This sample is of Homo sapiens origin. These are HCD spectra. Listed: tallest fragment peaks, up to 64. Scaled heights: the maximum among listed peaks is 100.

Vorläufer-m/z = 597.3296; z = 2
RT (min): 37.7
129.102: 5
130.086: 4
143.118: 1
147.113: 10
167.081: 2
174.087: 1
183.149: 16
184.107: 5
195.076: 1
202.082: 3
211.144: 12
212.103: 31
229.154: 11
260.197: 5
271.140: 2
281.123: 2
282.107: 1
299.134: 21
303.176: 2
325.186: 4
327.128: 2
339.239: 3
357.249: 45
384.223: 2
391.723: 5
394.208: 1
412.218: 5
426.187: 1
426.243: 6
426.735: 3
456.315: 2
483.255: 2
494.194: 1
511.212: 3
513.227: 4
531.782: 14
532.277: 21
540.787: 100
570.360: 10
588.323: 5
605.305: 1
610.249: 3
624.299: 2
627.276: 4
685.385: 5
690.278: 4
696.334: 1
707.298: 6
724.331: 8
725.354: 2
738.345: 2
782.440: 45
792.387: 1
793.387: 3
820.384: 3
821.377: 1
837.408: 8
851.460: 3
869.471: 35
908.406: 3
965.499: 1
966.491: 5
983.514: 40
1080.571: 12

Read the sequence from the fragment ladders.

The precursor appears at m/z 597.3296 with charge 2+; its neutral mass is 1192.645 Da.

The y ladder begins at 19.018 (water plus a proton) and is read from the C-terminus:
y1 147.113: +128.095 = K
y2 260.197: +113.084 = L/I
y3 357.249: +97.052 = P
y4 456.315: +99.066 = V
y5 570.360: +114.045 = N
y6 685.385: +115.025 = D
y7 782.440: +97.055 = P
y8 869.471: +87.031 = S
y9 983.514: +114.043 = N
y10 1080.571: +97.057 = P
End of the y ladder to MH+: 113.08 = L/I

b ions, from the N-terminus, starting at a proton (1.007):
b2 211.144: +210.137 = a gap (could be L/I + P, in either order)
b3 325.186: +114.042 = N
b4 412.218: +87.032 = S
b6 624.299: +212.081 = a gap (could be D + P, in either order)
b7 738.345: +114.046 = N
b8 837.408: +99.063 = V
Last b ion to whole peptide (MH+, less water): 338.23 = a stretch that the mass alone does not identify

The peptide that matches is IPNSPDNVPLK, with a calculated mass of 1192.645 Da. Caveat: nothing in these steps tells L from I.

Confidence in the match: 0.99
Marked peaks:
129.102,y1-H2O
130.086,y1-NH3
147.113,y1
174.087,internal-NS-CO
183.149,a2
184.107,internal-PN-CO
202.082,internal-NS
211.144,b2
212.103,internal-PN
260.197,y2
281.123,internal-PNS-H2O
299.134,internal-PNS
325.186,b3
327.128,internal-PDN
339.239,y3-H2O
357.249,y3
384.223,a4
391.723,y7++
394.208,b4-H2O
412.218,b4
456.315,y4
483.255,y9-H2O++
511.212,internal-PNSPD
531.782,y10-H2O++
532.277,y10-NH3++
540.787,y10++
570.360,y5
588.323,precursor-H2O++
624.299,b6
685.385,y6
738.345,b7
782.440,y7
820.384,b8-NH3
837.408,b8
851.460,y8-H2O
869.471,y8
965.499,y9-H2O
966.491,y9-NH3
983.514,y9
1080.571,y10